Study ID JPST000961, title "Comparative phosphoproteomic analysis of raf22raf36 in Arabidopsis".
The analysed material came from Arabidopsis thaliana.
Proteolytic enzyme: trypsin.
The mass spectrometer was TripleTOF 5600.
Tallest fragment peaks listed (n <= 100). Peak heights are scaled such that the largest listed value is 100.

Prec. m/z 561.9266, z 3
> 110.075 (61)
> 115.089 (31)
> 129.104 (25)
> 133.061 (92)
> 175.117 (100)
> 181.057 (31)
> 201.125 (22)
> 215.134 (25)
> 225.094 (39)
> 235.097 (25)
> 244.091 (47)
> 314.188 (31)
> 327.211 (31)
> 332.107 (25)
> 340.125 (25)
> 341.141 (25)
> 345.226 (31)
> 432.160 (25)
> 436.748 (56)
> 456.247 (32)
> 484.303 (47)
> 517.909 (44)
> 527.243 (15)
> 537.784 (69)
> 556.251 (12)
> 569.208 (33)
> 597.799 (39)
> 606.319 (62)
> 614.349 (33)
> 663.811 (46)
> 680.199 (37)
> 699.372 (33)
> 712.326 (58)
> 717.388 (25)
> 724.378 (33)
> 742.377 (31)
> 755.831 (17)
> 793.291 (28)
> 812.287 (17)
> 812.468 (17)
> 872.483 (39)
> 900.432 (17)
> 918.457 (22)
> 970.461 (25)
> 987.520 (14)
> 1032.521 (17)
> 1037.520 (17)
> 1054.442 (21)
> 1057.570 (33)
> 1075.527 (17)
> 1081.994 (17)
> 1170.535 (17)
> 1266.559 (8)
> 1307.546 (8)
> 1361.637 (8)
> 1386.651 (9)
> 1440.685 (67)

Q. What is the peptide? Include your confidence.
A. DQNDHSDLEEGIRR
Assignment confidence: very high, 99%

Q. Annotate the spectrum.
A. 175.12 is y1 | 244.09 is b2 | 314.19 is y2-NH3 | 327.21 is int(GIR) | 340.13 is b3-H2O | 436.75 is y7++ | 484.30 is y4-NH3 | 537.78 is y9++ | 556.25 is p-NH3+++ | 597.80 is y10-NH3++ | 606.32 is y10++ | 663.81 is y11++ | 712.33 is y12-NH3++ | 742.38 is y6-NH3 | 812.29 is b7 | 872.48 is y7 | 987.52 is y8 | 1440.69 is y12

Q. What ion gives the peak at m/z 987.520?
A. Assignment for m/z 987.520: y8, i.e. the last 8 residues (DLEEGIRR), charge 1+.